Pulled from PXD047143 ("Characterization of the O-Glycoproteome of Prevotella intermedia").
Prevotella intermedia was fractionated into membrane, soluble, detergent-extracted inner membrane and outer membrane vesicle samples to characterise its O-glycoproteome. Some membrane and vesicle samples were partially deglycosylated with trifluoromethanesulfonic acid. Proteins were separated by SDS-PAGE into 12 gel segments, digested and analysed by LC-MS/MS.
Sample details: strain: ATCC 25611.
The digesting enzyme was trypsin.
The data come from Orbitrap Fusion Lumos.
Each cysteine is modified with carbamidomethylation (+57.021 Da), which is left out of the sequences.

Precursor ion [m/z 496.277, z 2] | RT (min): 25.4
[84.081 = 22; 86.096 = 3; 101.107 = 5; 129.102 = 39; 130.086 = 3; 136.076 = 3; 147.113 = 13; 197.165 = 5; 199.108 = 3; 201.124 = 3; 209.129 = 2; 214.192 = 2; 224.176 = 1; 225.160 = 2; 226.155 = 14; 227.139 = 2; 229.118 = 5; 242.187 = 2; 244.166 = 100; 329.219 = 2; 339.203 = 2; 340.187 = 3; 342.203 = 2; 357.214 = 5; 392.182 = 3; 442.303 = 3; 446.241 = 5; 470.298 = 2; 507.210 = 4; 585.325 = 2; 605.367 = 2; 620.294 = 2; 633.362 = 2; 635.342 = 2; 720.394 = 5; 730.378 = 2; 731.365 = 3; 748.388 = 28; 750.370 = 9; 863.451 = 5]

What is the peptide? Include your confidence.
KIDLYDPK (prob. 0.99)

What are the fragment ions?
imm K-17 at 84.081, imm L/I at 86.096, a1 at 101.107, y1-18 at 129.102, y1-17 at 130.086, imm Y at 136.076, y1 at 147.113, int. ID-28 at 201.124, a2 at 214.192, b2-18 at 224.176, b2-17 at 225.160, y2-18 at 226.155, y2-17 at 227.139, int. ID at 229.118, b2 at 242.187, y2 at 244.166, a3 at 329.219, b3-18 at 339.203, b3-17 at 340.187, int. IDL at 342.203, b3 at 357.214, int. DLY at 392.182, a4 at 442.303, b4 at 470.298, int. DLYD at 507.210, a5 at 605.367, b5 at 633.362, y5 at 635.342, a6 at 720.394, b6-18 at 730.378, b6-17 at 731.365, b6 at 748.388, y6 at 750.370, y7 at 863.451

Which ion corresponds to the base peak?
That peak, m/z 244.166, is y2: the last 2 residues (PK), charge 1+.

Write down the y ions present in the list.
y1, y2, y5, y6 and y7.

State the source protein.
Energy transducer TonB (CTM59_03910, A0A2M8TMU7), residues 3 to 10; number of other genes with the same peptide: 4.

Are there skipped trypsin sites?
1 in total, after K1.